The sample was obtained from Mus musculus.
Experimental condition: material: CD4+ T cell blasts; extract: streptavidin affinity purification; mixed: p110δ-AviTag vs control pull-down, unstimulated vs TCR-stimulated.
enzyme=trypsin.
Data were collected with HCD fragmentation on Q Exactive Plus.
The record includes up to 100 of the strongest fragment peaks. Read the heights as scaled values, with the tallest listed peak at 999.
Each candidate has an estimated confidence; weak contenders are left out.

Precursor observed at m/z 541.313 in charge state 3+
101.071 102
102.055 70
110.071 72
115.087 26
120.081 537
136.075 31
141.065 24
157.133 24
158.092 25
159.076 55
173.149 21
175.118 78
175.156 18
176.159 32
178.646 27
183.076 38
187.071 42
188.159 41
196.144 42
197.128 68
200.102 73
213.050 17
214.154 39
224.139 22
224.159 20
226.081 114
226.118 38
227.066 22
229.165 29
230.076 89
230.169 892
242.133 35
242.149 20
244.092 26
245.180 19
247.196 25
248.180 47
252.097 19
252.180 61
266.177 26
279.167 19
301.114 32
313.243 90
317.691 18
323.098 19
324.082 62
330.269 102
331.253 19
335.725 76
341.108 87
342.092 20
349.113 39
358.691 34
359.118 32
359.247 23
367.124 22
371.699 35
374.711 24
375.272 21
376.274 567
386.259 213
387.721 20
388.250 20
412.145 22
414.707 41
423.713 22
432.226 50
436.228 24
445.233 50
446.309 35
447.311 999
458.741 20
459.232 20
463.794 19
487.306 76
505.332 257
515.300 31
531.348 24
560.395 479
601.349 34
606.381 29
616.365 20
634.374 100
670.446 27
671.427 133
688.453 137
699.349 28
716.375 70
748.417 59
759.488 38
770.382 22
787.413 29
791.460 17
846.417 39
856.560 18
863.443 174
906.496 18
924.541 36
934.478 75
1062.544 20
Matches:
1) FK[TMT6plex]ENDAQLAK[TMT6plex]	99%
Share of listed intensity explained: 73% | Order not fixed by the main ion series: F1-K2
Assigned peaks: immonium Q (101.071); immonium E (102.055); immonium F (120.081); int. DA-CO (159.076); int. DA (187.071); int. AQ (200.102); int. QL-CO (214.154); y2++ (224.159); int. EN-H2O (226.081); int. ND (230.076); cleaved tag (230.169); int. QL (242.149); int. EN (244.092); int. NDA (301.114); b3++ (317.691); int. END-H2O (341.108); int. END (359.118); y1-NH3 (359.247); b4++ (374.711); y1 (376.274); b5-NH3++ (423.713); b5++ (432.226); y2 (447.311); b6-H2O++ (458.741); b6-NH3++ (459.232); int. K[TMT6plex]E (487.306); b2 (505.332); y3 (560.395); int. K[TMT6plex]EN (601.349); a3 (606.381); b3-H2O (616.365); b3 (634.374); y4-H2O (670.446); y4-NH3 (671.427); y4 (688.453); int. K[TMT6plex]END (716.375); b4 (748.417); y5 (759.488); b5-NH3 (846.417); b5 (863.443); b6 (934.478); b7 (1062.544)